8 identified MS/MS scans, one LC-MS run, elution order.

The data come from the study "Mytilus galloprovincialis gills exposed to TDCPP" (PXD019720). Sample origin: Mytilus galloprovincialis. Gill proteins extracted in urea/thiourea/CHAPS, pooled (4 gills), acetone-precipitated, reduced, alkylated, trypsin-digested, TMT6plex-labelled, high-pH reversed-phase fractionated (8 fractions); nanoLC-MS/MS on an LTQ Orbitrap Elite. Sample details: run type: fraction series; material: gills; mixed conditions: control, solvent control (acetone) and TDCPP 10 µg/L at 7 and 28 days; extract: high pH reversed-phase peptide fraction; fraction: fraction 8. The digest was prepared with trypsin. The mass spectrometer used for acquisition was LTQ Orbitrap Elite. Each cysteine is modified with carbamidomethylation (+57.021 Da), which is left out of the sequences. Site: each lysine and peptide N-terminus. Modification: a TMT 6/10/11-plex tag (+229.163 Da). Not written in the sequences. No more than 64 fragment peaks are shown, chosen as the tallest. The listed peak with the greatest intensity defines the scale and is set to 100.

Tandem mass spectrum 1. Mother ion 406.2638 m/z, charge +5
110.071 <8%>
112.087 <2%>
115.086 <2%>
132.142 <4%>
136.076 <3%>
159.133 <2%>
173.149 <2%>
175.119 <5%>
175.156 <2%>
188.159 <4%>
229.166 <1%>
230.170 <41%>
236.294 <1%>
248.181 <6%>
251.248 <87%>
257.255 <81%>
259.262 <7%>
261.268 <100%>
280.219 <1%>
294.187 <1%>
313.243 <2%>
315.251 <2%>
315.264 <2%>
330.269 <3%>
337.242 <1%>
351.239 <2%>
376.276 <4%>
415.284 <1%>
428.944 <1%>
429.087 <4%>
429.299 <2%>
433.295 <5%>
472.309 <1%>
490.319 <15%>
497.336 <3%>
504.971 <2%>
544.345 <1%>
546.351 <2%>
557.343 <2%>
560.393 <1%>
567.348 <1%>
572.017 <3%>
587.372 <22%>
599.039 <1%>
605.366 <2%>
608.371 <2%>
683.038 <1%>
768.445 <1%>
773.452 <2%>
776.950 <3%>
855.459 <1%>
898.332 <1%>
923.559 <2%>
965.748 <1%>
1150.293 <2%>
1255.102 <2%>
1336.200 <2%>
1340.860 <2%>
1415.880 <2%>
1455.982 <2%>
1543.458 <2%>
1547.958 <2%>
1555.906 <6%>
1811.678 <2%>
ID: KNPEKRPGGK
Certainty: 90%
Matched intensity: 20%; Backbone bonds with an ion: 6 of 9; Precursor neutral mass: 2026.283 Da; Order not fixed by the main ion series: K1-N2, P3-K5
What each peak is:
110.071 <8%> = ?
112.087 <2%> = immonium R-NH3
115.086 <2%> = ?
132.142 <4%> = ?
136.076 <3%> = ?
159.133 <2%> = ?
173.149 <2%> = ?
175.119 <5%> = ?
175.156 <2%> = ?
188.159 <4%> = ?
229.166 <1%> = ?
230.170 <41%> = intact tag
236.294 <1%> = ?
248.181 <6%> = ?
251.248 <87%> = ?
257.255 <81%> = ?
259.262 <7%> = ?
261.268 <100%> = ?
280.219 <1%> = ?
294.187 <1%> = y4++
313.243 <2%> = ?
315.251 <2%> = ?
315.264 <2%> = ?
330.269 <3%> = ?
337.242 <1%> = ?
351.239 <2%> = b2++
376.276 <4%> = y1
415.284 <1%> = y2-H2O
428.944 <1%> = b5+++
429.087 <4%> = ?
429.299 <2%> = ?
433.295 <5%> = y2
472.309 <1%> = y3-H2O
490.319 <15%> = y3
497.336 <3%> = ?
504.971 <2%> = ?
544.345 <1%> = ?
546.351 <2%> = ?
557.343 <2%> = ?
560.393 <1%> = ?
567.348 <1%> = ?
572.017 <3%> = ?
587.372 <22%> = y4
599.039 <1%> = ?
605.366 <2%> = ?
608.371 <2%> = ?
683.038 <1%> = ?
768.445 <1%> = ?
773.452 <2%> = ?
776.950 <3%> = ?
855.459 <1%> = ?
898.332 <1%> = ?
923.559 <2%> = ?
965.748 <1%> = ?
1150.293 <2%> = ?
1255.102 <2%> = ?
1336.200 <2%> = ?
1340.860 <2%> = ?
1415.880 <2%> = ?
1455.982 <2%> = ?
1543.458 <2%> = ?
1547.958 <2%> = ?
1555.906 <6%> = ?
1811.678 <2%> = ?

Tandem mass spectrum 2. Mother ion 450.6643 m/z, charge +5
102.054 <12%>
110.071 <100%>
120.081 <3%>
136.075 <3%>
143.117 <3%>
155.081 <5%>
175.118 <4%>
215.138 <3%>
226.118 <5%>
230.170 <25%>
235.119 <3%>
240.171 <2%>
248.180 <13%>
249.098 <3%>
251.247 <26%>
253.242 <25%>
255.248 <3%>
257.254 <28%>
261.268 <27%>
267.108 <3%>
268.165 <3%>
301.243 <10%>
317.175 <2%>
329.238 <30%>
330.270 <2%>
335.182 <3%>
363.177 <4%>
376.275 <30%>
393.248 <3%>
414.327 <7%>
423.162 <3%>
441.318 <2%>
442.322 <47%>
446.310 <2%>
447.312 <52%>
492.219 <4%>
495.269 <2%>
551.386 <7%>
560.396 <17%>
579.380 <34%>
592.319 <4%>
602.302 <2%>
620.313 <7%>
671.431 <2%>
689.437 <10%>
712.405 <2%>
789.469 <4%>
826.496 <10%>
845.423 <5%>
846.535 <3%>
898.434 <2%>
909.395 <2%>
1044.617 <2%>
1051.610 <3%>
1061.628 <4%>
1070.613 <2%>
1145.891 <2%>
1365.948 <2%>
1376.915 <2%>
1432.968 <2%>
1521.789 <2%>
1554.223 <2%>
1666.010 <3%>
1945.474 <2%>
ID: VIHPGLQSHPQHELAK
Certainty: 99%
Matched intensity: 69%; Backbone bonds with an ion: 11 of 15; Precursor neutral mass: 2248.285 Da; Order not fixed by the main ion series: P4-L6, Q7-S8, P10-Q11
What each peak is:
102.054 <12%> = immonium E
110.071 <100%> = immonium H
120.081 <3%> = ?
136.075 <3%> = ?
143.117 <3%> = ?
155.081 <5%> = int PG
175.118 <4%> = ?
215.138 <3%> = ?
226.118 <5%> = int PQ
230.170 <25%> = intact tag
235.119 <3%> = int HP
240.171 <2%> = ?
248.180 <13%> = ?
249.098 <3%> = int HE-H2O
251.247 <26%> = ?
253.242 <25%> = ?
255.248 <3%> = ?
257.254 <28%> = ?
261.268 <27%> = ?
267.108 <3%> = int HE
268.165 <3%> = int PGL
301.243 <10%> = a1
317.175 <2%> = ?
329.238 <30%> = b1
330.270 <2%> = ?
335.182 <3%> = ?
363.177 <4%> = int HPQ
376.275 <30%> = y1
393.248 <3%> = ?
414.327 <7%> = a2
423.162 <3%> = ?
441.318 <2%> = ?
442.322 <47%> = b2
446.310 <2%> = ?
447.312 <52%> = y2
492.219 <4%> = int PQHE
495.269 <2%> = ?
551.386 <7%> = a3
560.396 <17%> = y3
579.380 <34%> = b3
592.319 <4%> = ?
602.302 <2%> = ?
620.313 <7%> = int PGLQSH
671.431 <2%> = y4-H2O
689.437 <10%> = y4
712.405 <2%> = b11++
789.469 <4%> = ?
826.496 <10%> = y5
845.423 <5%> = ?
846.535 <3%> = b6
898.434 <2%> = ?
909.395 <2%> = ?
1044.617 <2%> = ?
1051.610 <3%> = y7
1061.628 <4%> = b8
1070.613 <2%> = ?
1145.891 <2%> = ?
1365.948 <2%> = ?
1376.915 <2%> = ?
1432.968 <2%> = ?
1521.789 <2%> = ?
1554.223 <2%> = ?
1666.010 <3%> = ?
1945.474 <2%> = ?

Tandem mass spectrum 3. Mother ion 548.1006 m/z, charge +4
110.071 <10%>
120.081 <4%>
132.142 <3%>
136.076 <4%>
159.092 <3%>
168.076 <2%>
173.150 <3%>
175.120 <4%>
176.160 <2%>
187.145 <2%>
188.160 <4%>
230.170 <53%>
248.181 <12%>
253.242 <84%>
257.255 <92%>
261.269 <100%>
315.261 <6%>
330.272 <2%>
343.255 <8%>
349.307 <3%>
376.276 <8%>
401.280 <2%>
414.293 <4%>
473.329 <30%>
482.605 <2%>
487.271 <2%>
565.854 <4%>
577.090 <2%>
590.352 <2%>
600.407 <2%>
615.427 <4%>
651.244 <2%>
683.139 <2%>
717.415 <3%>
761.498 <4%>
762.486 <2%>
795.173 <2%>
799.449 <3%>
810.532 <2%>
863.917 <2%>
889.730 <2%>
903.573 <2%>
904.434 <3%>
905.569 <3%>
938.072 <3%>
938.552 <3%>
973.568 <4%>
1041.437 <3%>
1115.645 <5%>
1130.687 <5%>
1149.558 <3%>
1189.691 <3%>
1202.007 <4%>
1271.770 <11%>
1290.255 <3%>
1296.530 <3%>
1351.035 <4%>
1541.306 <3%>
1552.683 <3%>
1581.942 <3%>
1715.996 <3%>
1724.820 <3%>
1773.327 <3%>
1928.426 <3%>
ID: IAKFPDTQKPK
Certainty: 90%
Matched intensity: 23%; Backbone bonds with an ion: 6 of 10; Precursor neutral mass: 2188.373 Da; Order not fixed by the main ion series: K3-F4, P5-D6, T7-K9
What each peak is:
110.071 <10%> = ?
120.081 <4%> = immonium F
132.142 <3%> = ?
136.076 <4%> = ?
159.092 <3%> = ?
168.076 <2%> = ?
173.150 <3%> = ?
175.120 <4%> = ?
176.160 <2%> = ?
187.145 <2%> = ?
188.160 <4%> = ?
230.170 <53%> = intact tag
248.181 <12%> = ?
253.242 <84%> = ?
257.255 <92%> = ?
261.269 <100%> = ?
315.261 <6%> = a1
330.272 <2%> = ?
343.255 <8%> = b1
349.307 <3%> = ?
376.276 <8%> = y1
401.280 <2%> = ?
414.293 <4%> = b2
473.329 <30%> = y2
482.605 <2%> = ?
487.271 <2%> = ?
565.854 <4%> = b6++
577.090 <2%> = ?
590.352 <2%> = ?
600.407 <2%> = ?
615.427 <4%> = ?
651.244 <2%> = ?
683.139 <2%> = ?
717.415 <3%> = ?
761.498 <4%> = ?
762.486 <2%> = ?
795.173 <2%> = ?
799.449 <3%> = ?
810.532 <2%> = ?
863.917 <2%> = ?
889.730 <2%> = ?
903.573 <2%> = ?
904.434 <3%> = ?
905.569 <3%> = ?
938.072 <3%> = ?
938.552 <3%> = ?
973.568 <4%> = ?
1041.437 <3%> = ?
1115.645 <5%> = ?
1130.687 <5%> = b6
1149.558 <3%> = ?
1189.691 <3%> = ?
1202.007 <4%> = ?
1271.770 <11%> = y7
1290.255 <3%> = ?
1296.530 <3%> = ?
1351.035 <4%> = ?
1541.306 <3%> = ?
1552.683 <3%> = ?
1581.942 <3%> = ?
1715.996 <3%> = ?
1724.820 <3%> = ?
1773.327 <3%> = ?
1928.426 <3%> = ?

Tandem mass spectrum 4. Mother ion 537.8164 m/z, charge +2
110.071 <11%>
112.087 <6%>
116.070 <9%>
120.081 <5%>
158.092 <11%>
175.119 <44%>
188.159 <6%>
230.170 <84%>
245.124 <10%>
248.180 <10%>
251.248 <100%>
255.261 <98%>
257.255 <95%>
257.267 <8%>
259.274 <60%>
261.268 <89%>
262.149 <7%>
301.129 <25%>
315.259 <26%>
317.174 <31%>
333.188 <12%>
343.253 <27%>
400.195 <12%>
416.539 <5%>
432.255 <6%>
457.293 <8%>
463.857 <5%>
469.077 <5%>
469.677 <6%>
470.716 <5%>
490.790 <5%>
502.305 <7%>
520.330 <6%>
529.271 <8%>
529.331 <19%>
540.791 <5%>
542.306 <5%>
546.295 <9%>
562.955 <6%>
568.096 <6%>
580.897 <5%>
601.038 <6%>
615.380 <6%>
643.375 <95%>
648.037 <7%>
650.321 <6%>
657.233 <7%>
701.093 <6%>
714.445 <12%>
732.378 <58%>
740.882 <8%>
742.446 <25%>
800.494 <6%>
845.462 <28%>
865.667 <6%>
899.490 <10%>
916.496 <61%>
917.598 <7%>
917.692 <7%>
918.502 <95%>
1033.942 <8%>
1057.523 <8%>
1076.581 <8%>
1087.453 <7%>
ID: IWNVASR
Certainty: 99%
Matched intensity: 34%; Backbone bonds with an ion: 6 of 6; Precursor neutral mass: 1073.618 Da; Order not fixed by the main ion series: none
What each peak is:
110.071 <11%> = ?
112.087 <6%> = immonium R-NH3
116.070 <9%> = ?
120.081 <5%> = ?
158.092 <11%> = y1-NH3
175.119 <44%> = y1
188.159 <6%> = ?
230.170 <84%> = intact tag
245.124 <10%> = y2-NH3
248.180 <10%> = ?
251.248 <100%> = ?
255.261 <98%> = ?
257.255 <95%> = ?
257.267 <8%> = ?
259.274 <60%> = ?
261.268 <89%> = ?
262.149 <7%> = y2
301.129 <25%> = ?
315.259 <26%> = a1
317.174 <31%> = ?
333.188 <12%> = y3
343.253 <27%> = b1
400.195 <12%> = int WNV
416.539 <5%> = ?
432.255 <6%> = y4
457.293 <8%> = ?
463.857 <5%> = ?
469.077 <5%> = ?
469.677 <6%> = ?
470.716 <5%> = ?
490.790 <5%> = ?
502.305 <7%> = ?
520.330 <6%> = ?
529.271 <8%> = y5-NH3
529.331 <19%> = b2
540.791 <5%> = ?
542.306 <5%> = ?
546.295 <9%> = y5
562.955 <6%> = ?
568.096 <6%> = ?
580.897 <5%> = ?
601.038 <6%> = ?
615.380 <6%> = a3
643.375 <95%> = b3
648.037 <7%> = ?
650.321 <6%> = ?
657.233 <7%> = ?
701.093 <6%> = ?
714.445 <12%> = a4
732.378 <58%> = y6
740.882 <8%> = ?
742.446 <25%> = b4
800.494 <6%> = ?
845.462 <28%> = ?
865.667 <6%> = ?
899.490 <10%> = ?
916.496 <61%> = ?
917.598 <7%> = ?
917.692 <7%> = ?
918.502 <95%> = ?
1033.942 <8%> = ?
1057.523 <8%> = ?
1076.581 <8%> = ?
1087.453 <7%> = ?

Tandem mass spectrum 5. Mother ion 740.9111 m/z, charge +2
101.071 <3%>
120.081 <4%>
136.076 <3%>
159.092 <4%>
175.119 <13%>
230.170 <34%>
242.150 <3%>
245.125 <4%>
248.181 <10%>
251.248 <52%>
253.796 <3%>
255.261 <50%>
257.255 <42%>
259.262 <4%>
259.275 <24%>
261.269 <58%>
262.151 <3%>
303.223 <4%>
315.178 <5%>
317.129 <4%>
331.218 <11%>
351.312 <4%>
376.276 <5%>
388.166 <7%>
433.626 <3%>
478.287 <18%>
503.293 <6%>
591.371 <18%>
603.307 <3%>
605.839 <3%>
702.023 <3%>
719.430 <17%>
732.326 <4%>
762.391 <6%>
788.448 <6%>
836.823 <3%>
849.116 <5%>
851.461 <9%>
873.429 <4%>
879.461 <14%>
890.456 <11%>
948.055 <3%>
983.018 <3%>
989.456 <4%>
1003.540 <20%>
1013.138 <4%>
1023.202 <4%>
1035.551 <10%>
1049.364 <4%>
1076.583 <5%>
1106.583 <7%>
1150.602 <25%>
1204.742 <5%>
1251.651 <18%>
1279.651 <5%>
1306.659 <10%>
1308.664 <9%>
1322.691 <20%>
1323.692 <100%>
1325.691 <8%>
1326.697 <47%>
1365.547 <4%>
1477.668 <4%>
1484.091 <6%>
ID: TFIQCVGAISR
Certainty: 99%
Matched intensity: 31%; Backbone bonds with an ion: 10 of 10; Precursor neutral mass: 1479.808 Da; Order not fixed by the main ion series: none
What each peak is:
101.071 <3%> = immonium Q
120.081 <4%> = immonium F
136.076 <3%> = ?
159.092 <4%> = ?
175.119 <13%> = y1
230.170 <34%> = intact tag
242.150 <3%> = int GAI
245.125 <4%> = y2-NH3
248.181 <10%> = ?
251.248 <52%> = ?
253.796 <3%> = ?
255.261 <50%> = ?
257.255 <42%> = ?
259.262 <4%> = ?
259.275 <24%> = ?
261.269 <58%> = ?
262.151 <3%> = y2
303.223 <4%> = a1
315.178 <5%> = ?
317.129 <4%> = int CVG
331.218 <11%> = b1
351.312 <4%> = ?
376.276 <5%> = ?
388.166 <7%> = int QCV
433.626 <3%> = ?
478.287 <18%> = b2
503.293 <6%> = y5
591.371 <18%> = b3
603.307 <3%> = ?
605.839 <3%> = ?
702.023 <3%> = ?
719.430 <17%> = b4
732.326 <4%> = ?
762.391 <6%> = y7
788.448 <6%> = ?
836.823 <3%> = ?
849.116 <5%> = ?
851.461 <9%> = a5
873.429 <4%> = y8-NH3
879.461 <14%> = b5
890.456 <11%> = y8
948.055 <3%> = ?
983.018 <3%> = ?
989.456 <4%> = ?
1003.540 <20%> = y9
1013.138 <4%> = ?
1023.202 <4%> = ?
1035.551 <10%> = b7
1049.364 <4%> = ?
1076.583 <5%> = ?
1106.583 <7%> = b8
1150.602 <25%> = y10
1204.742 <5%> = ?
1251.651 <18%> = ?
1279.651 <5%> = ?
1306.659 <10%> = ?
1308.664 <9%> = ?
1322.691 <20%> = ?
1323.692 <100%> = ?
1325.691 <8%> = ?
1326.697 <47%> = ?
1365.547 <4%> = ?
1477.668 <4%> = ?
1484.091 <6%> = ?

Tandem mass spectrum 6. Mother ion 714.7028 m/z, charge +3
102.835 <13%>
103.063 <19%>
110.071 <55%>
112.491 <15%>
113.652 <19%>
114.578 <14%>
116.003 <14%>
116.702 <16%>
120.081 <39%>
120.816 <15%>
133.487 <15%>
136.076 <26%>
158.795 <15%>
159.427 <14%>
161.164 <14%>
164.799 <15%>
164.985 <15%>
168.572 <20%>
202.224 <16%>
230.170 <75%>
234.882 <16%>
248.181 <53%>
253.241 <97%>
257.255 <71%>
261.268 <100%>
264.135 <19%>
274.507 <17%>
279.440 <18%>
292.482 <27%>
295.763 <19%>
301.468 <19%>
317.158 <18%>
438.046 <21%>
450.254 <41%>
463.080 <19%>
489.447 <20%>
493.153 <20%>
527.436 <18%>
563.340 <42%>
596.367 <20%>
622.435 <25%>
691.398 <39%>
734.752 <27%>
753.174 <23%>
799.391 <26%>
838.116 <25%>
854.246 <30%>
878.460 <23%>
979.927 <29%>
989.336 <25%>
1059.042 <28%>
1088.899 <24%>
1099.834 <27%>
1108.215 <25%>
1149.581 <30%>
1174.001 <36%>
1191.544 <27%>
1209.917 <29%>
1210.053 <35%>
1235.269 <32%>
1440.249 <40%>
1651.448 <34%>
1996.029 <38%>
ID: GYIQFITQYQHSSGQR
Certainty: 90%
Matched intensity: 21%; Backbone bonds with an ion: 5 of 15; Precursor neutral mass: 2141.087 Da; Order not fixed by the main ion series: G1-Y2, F5-I6, T7-Y9, Q10-R16
What each peak is:
102.835 <13%> = ?
103.063 <19%> = ?
110.071 <55%> = immonium H
112.491 <15%> = ?
113.652 <19%> = ?
114.578 <14%> = ?
116.003 <14%> = ?
116.702 <16%> = ?
120.081 <39%> = immonium F
120.816 <15%> = ?
133.487 <15%> = ?
136.076 <26%> = immonium Y
158.795 <15%> = ?
159.427 <14%> = ?
161.164 <14%> = ?
164.799 <15%> = ?
164.985 <15%> = ?
168.572 <20%> = ?
202.224 <16%> = ?
230.170 <75%> = intact tag
234.882 <16%> = ?
248.181 <53%> = ?
253.241 <97%> = ?
257.255 <71%> = ?
261.268 <100%> = ?
264.135 <19%> = ?
274.507 <17%> = ?
279.440 <18%> = ?
292.482 <27%> = ?
295.763 <19%> = ?
301.468 <19%> = ?
317.158 <18%> = ?
438.046 <21%> = ?
450.254 <41%> = b2
463.080 <19%> = ?
489.447 <20%> = ?
493.153 <20%> = ?
527.436 <18%> = ?
563.340 <42%> = b3
596.367 <20%> = ?
622.435 <25%> = ?
691.398 <39%> = b4
734.752 <27%> = ?
753.174 <23%> = ?
799.391 <26%> = y7
838.116 <25%> = ?
854.246 <30%> = ?
878.460 <23%> = ?
979.927 <29%> = ?
989.336 <25%> = ?
1059.042 <28%> = ?
1088.899 <24%> = ?
1099.834 <27%> = ?
1108.215 <25%> = ?
1149.581 <30%> = ?
1174.001 <36%> = ?
1191.544 <27%> = y10
1209.917 <29%> = ?
1210.053 <35%> = ?
1235.269 <32%> = ?
1440.249 <40%> = ?
1651.448 <34%> = ?
1996.029 <38%> = ?

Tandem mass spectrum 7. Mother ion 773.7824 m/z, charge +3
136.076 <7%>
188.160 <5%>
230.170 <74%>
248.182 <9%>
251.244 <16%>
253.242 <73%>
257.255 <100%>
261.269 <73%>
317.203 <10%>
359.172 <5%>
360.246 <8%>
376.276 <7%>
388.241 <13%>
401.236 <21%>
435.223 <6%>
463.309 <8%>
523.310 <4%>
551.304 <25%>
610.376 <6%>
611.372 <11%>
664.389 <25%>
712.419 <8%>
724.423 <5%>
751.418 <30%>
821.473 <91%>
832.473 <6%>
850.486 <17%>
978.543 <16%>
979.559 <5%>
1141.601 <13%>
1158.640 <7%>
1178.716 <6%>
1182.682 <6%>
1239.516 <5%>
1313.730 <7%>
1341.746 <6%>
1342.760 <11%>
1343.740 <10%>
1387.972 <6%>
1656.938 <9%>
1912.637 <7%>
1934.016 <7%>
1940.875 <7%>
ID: SAYLSVQYKPNFSK
Certainty: 99%
Matched intensity: 48%; Backbone bonds with an ion: 13 of 13; Precursor neutral mass: 2318.325 Da; Order not fixed by the main ion series: none
What each peak is:
136.076 <7%> = immonium Y
188.160 <5%> = ?
230.170 <74%> = intact tag
248.182 <9%> = ?
251.244 <16%> = ?
253.242 <73%> = ?
257.255 <100%> = ?
261.269 <73%> = ?
317.203 <10%> = b1
359.172 <5%> = int PNF
360.246 <8%> = a2
376.276 <7%> = y1
388.241 <13%> = b2
401.236 <21%> = ?
435.223 <6%> = int AYLS
463.309 <8%> = y2
523.310 <4%> = a3
551.304 <25%> = b3
610.376 <6%> = y3
611.372 <11%> = ?
664.389 <25%> = b4
712.419 <8%> = ?
724.423 <5%> = y4
751.418 <30%> = b5
821.473 <91%> = y5
832.473 <6%> = b6-H2O
850.486 <17%> = b6
978.543 <16%> = b7
979.559 <5%> = ?
1141.601 <13%> = b8
1158.640 <7%> = ?
1178.716 <6%> = y6
1182.682 <6%> = ?
1239.516 <5%> = ?
1313.730 <7%> = ?
1341.746 <6%> = ?
1342.760 <11%> = ?
1343.740 <10%> = ?
1387.972 <6%> = ?
1656.938 <9%> = ?
1912.637 <7%> = ?
1934.016 <7%> = ?
1940.875 <7%> = ?

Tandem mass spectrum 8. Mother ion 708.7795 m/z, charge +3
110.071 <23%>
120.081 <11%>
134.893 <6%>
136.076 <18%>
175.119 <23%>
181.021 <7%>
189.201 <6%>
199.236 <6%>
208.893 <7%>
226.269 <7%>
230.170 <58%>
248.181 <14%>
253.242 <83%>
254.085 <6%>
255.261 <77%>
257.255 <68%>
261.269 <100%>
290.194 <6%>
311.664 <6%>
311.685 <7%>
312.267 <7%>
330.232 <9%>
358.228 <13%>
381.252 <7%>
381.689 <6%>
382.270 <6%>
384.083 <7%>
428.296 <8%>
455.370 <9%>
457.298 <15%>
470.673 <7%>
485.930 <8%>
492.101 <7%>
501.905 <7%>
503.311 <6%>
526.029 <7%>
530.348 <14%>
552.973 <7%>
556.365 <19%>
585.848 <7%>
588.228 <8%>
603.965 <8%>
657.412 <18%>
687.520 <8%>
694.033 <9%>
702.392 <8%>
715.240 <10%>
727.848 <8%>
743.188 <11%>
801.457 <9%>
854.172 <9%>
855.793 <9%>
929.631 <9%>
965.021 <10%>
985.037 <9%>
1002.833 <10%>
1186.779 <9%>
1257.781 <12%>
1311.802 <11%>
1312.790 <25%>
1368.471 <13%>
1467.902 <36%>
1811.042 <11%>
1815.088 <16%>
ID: QVVTPLKVVAANSALR
Certainty: 99%
Matched intensity: 18%; Backbone bonds with an ion: 8 of 15; Precursor neutral mass: 2123.317 Da; Order not fixed by the main ion series: P5-L6, K7-V8, A10-L15
What each peak is:
110.071 <23%> = ?
120.081 <11%> = ?
134.893 <6%> = ?
136.076 <18%> = ?
175.119 <23%> = y1
181.021 <7%> = ?
189.201 <6%> = ?
199.236 <6%> = ?
208.893 <7%> = ?
226.269 <7%> = ?
230.170 <58%> = intact tag
248.181 <14%> = ?
253.242 <83%> = ?
254.085 <6%> = ?
255.261 <77%> = ?
257.255 <68%> = ?
261.269 <100%> = ?
290.194 <6%> = ?
311.664 <6%> = ?
311.685 <7%> = ?
312.267 <7%> = ?
330.232 <9%> = a1
358.228 <13%> = b1
381.252 <7%> = ?
381.689 <6%> = ?
382.270 <6%> = ?
384.083 <7%> = ?
428.296 <8%> = ?
455.370 <9%> = ?
457.298 <15%> = b2
470.673 <7%> = ?
485.930 <8%> = ?
492.101 <7%> = ?
501.905 <7%> = ?
503.311 <6%> = ?
526.029 <7%> = ?
530.348 <14%> = ?
552.973 <7%> = ?
556.365 <19%> = b3
585.848 <7%> = ?
588.228 <8%> = ?
603.965 <8%> = ?
657.412 <18%> = b4
687.520 <8%> = ?
694.033 <9%> = ?
702.392 <8%> = y7
715.240 <10%> = ?
727.848 <8%> = ?
743.188 <11%> = ?
801.457 <9%> = y8
854.172 <9%> = ?
855.793 <9%> = ?
929.631 <9%> = ?
965.021 <10%> = ?
985.037 <9%> = ?
1002.833 <10%> = ?
1186.779 <9%> = ?
1257.781 <12%> = y10
1311.802 <11%> = ?
1312.790 <25%> = ?
1368.471 <13%> = ?
1467.902 <36%> = ?
1811.042 <11%> = ?
1815.088 <16%> = ?